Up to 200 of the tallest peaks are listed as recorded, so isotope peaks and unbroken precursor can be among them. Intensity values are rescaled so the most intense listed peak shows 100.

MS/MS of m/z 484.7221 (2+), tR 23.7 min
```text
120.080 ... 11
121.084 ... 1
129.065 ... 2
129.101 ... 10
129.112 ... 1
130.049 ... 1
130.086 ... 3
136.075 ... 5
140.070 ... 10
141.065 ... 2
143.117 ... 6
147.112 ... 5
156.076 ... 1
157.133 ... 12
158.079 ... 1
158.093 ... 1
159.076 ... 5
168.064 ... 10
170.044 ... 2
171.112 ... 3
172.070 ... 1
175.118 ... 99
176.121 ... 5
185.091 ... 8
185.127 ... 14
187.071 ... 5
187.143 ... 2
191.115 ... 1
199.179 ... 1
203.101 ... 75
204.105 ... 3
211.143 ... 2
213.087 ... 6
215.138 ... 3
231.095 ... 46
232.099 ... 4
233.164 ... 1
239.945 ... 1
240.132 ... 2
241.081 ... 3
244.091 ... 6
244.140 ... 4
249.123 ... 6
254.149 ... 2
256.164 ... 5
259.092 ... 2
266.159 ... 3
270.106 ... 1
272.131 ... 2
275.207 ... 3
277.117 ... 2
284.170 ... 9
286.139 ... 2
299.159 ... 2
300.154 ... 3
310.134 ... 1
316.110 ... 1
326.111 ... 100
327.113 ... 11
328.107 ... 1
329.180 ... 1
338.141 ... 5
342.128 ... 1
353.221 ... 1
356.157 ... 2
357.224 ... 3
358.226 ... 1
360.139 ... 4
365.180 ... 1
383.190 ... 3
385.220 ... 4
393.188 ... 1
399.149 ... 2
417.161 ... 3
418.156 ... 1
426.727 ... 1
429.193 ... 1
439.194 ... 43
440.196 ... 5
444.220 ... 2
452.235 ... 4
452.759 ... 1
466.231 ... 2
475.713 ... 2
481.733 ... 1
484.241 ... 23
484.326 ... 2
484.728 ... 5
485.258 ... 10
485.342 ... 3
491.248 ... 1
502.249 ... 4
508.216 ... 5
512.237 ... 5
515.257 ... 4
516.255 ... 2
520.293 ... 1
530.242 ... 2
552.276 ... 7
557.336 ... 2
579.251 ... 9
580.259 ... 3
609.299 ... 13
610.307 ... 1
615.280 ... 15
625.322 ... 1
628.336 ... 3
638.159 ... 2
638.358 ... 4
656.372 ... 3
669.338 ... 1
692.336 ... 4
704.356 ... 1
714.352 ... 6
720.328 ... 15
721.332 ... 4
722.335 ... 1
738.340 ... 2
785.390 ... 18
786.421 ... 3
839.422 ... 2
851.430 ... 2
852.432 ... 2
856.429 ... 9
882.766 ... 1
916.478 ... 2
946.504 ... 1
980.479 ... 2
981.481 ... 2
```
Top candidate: TEEGLIC(triox)R (0.90)
Calculated mass: 967.4281 Da
Intensity explained: 58%
Bonds covered: 6 of 7
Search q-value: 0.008
Peaks accounted for:
175.118  y1
326.111  y2
439.194  y3
552.276  y4
609.299  y5
738.340  y6
231.095  b2
360.139  b3
417.161  b4
530.242  b5
158.093  y1-NH3
720.328  y6-H2O
213.087  b2-H2O
342.128  b3-H2O
399.149  b4-H2O
512.237  b5-H2O
203.101  a2
502.249  a5
475.713  p-H2O^2
143.117  int(GL-CO)
159.076  int(EG-CO)
171.112  int(GL)
187.071  int(EG)
241.081  int(EE-H2O)
259.092  int(EE)
300.154  int(EGL)
316.110  int(EEG)
429.193  int(EEGL)
129.112  Imm-R
176.121  y1 13C
204.105  a2 13C
232.099  b2 13C
327.113  y2 13C
440.196  y3 13C
610.307  y5 13C
721.332  y6-H2O 13C
722.335  y6-H2O 13C2

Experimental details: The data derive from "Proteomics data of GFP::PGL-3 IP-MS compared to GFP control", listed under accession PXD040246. Species: Caenorhabditis elegans. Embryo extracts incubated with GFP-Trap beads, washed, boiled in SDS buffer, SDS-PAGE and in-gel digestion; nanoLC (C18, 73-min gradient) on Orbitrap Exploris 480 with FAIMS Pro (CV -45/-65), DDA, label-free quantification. Proteins were cut into peptides with trypsin. Fragment spectra were generated by HCD and measured on Orbitrap Exploris 480.